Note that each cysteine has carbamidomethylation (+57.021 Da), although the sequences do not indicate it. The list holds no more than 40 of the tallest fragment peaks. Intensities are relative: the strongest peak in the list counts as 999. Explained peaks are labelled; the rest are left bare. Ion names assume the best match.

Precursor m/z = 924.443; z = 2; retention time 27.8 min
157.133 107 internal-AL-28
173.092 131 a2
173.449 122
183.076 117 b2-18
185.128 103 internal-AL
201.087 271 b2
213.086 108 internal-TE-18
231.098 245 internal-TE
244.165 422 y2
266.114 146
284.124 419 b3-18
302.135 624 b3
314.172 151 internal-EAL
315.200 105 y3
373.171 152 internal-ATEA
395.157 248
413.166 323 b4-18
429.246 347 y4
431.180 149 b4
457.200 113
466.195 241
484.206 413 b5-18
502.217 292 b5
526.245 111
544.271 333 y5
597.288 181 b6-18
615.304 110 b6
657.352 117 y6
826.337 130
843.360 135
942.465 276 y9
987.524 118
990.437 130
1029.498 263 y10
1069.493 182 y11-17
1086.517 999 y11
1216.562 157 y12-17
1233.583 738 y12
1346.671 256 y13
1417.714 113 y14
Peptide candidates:
1. EATEALFGSGNNLDNAPK	99%
Molecular formula: C78H122N22O30; Calculated monoisotopic mass: 1846.8697 Da; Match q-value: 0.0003; Protein match: Tyrosine--tRNA ligase (tyrS, Q8RH57); Species: Fusobacterium nucleatum; Measured neutral mass: 1846.871 Da

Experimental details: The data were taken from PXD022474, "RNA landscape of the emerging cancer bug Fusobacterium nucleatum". The analysed material came from Fusobacterium nucleatum subsp. nucleatum ATCC 23726. Conditions of this sample: strain: ATCC 23726. The sample was digested using trypsin. Recorded with HCD fragmentation (instrument: Orbitrap Fusion).